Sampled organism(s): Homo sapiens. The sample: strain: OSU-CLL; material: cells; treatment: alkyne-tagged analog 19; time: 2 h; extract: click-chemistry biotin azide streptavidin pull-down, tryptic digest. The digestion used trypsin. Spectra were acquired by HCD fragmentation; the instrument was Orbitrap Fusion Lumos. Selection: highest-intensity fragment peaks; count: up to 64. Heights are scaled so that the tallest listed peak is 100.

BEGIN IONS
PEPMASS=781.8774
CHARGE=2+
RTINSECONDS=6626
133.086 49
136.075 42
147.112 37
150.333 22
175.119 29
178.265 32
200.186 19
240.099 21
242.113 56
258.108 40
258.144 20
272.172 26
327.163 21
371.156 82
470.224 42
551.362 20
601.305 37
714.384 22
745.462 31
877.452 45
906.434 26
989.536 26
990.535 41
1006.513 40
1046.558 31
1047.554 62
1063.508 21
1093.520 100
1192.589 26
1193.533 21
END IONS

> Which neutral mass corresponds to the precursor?
1561.740 Da, calculated as (m/z − 1.00728) × 2.

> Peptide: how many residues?
It contains 13 residues.

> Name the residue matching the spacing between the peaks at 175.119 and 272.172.
For a gap of 97.053, the match is proline (P), with residue mass 97.053.

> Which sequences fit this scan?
{"[Acetyl]-AQEVSEYLSQNPR": 0.99}

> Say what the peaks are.
mz,ion
136.075,immonium Y
175.119,y1
240.099,int QE-H2O
242.113,b2
258.108,int QE
272.172,y2
371.156,b3
470.224,b4
601.305,y5
714.384,y6
877.452,y7
1093.520,y9
1192.589,y10